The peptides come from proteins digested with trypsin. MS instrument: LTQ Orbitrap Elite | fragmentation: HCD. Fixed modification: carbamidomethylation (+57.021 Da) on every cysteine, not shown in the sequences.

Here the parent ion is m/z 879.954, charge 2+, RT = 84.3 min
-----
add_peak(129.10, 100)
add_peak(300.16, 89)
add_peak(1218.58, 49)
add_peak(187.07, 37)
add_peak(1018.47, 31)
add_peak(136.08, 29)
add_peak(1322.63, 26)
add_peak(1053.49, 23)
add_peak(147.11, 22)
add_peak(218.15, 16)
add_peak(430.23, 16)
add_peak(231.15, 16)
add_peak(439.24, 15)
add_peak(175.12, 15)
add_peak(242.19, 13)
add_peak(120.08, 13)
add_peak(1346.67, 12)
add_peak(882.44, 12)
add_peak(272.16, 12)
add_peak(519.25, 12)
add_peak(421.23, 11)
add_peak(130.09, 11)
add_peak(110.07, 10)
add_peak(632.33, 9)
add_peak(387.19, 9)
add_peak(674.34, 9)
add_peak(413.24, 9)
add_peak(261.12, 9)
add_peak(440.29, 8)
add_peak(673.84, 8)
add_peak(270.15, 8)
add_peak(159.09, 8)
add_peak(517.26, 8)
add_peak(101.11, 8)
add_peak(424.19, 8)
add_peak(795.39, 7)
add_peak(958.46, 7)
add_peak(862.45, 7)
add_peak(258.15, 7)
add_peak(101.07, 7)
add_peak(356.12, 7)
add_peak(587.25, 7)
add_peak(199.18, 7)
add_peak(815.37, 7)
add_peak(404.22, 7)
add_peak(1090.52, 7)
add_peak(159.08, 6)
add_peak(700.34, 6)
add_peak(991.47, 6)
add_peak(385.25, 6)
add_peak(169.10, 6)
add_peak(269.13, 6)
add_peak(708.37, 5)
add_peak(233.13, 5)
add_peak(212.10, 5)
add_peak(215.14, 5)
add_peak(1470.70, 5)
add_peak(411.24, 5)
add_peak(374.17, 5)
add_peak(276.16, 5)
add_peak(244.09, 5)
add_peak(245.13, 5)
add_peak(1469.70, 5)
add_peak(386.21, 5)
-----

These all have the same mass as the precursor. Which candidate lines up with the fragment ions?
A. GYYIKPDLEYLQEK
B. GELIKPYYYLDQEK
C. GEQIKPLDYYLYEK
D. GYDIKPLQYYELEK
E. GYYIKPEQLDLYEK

Answer: B, GELIKPYYYLDQEK.

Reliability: 0.99
Peaks accounted for:
101.07 imm. Q
101.11 imm. K
129.10 y1-H2O
130.09 y1-NH3
136.08 imm. Y
147.11 y1
159.08 a2
187.07 b2
233.13 int PY-CO
242.19 int IK
244.09 int DQ
258.15 y2-H2O
261.12 int PY
272.16 a3
276.16 y2
300.16 b3
385.25 a4
386.21 y3-H2O
387.19 y3-NH3
404.22 y3
413.24 b4
424.19 int PYY
519.25 y4
587.25 int PYYY
632.33 y5
673.84 y10^2
674.34 y10^2 M+1
700.34 int PYYYL
795.39 y6
815.37 int PYYYLD
958.46 y7
1218.58 y9
1346.67 y10
Likely also present: KYFPATPFEYSPDAK, charge 2, m/z 880.93; its peaks: y2 218.15, y4 430.23, b3 439.24, y5 517.26, b6 708.37, y9 1053.49, y12 1322.63, y13 1469.70